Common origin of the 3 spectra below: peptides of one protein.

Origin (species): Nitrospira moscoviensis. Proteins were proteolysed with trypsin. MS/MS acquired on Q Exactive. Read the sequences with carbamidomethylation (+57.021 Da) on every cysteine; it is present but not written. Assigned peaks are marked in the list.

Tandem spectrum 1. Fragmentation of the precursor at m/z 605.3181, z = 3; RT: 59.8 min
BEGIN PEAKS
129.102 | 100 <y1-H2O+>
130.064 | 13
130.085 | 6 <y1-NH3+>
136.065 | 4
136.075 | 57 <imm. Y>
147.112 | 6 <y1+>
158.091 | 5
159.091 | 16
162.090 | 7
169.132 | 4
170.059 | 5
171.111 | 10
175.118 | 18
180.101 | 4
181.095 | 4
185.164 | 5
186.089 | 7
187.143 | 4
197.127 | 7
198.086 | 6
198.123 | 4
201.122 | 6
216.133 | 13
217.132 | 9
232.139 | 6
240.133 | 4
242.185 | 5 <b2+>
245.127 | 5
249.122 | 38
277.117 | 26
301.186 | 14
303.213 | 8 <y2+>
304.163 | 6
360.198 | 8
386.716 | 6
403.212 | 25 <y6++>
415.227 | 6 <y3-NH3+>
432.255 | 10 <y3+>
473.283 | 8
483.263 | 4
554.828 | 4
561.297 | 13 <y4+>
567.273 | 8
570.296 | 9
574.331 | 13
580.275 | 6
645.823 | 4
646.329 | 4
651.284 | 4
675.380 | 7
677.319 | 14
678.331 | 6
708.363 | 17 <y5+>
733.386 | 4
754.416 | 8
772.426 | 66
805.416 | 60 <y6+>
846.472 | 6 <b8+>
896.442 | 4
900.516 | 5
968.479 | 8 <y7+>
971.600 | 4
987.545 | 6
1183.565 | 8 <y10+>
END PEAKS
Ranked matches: {"IKFEIGSAYPFEERK": 0.99}

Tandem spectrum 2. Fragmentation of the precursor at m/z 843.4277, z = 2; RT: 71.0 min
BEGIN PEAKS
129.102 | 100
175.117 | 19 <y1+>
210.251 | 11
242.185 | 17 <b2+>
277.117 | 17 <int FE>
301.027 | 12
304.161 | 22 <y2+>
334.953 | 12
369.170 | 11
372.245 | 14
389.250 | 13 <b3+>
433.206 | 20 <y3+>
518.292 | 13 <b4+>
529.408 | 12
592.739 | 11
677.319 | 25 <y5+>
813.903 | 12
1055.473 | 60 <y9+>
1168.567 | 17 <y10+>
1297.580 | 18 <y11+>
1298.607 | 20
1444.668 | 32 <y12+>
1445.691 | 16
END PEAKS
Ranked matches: {"IKFEIGSAYPFEER": 0.99}

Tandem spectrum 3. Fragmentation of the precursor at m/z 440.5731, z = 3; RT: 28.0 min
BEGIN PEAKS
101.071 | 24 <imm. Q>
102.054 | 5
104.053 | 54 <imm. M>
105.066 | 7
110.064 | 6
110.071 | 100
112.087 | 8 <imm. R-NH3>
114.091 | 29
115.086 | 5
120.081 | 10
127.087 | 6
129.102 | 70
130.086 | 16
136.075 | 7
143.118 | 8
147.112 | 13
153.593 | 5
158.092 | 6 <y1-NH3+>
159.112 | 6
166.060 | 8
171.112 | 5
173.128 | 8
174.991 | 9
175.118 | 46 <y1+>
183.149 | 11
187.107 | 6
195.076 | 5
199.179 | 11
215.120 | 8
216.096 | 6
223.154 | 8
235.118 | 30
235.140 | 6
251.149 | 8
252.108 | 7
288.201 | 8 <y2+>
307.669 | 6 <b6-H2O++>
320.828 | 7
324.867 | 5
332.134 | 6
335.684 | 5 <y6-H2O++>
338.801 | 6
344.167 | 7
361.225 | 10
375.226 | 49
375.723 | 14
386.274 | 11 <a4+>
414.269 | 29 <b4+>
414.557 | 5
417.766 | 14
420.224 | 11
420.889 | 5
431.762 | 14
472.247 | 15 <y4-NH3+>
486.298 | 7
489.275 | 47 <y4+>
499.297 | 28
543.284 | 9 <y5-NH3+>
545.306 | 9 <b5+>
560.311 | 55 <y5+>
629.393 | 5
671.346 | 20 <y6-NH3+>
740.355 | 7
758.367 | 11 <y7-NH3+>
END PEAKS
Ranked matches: {"KVSVMSQANSLR": 0.99}

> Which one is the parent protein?
Cell shape-determining protein MreB (mreB, A0A0K2G8L5).

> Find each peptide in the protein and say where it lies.
IKFEIGSAYPFEER (215-228), IKFEIGSAYPFEERK (215-229), KVSVMSQANSLR (338-349).

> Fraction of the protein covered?
Residues covered: 27; residues in the protein: 349; coverage: 8%.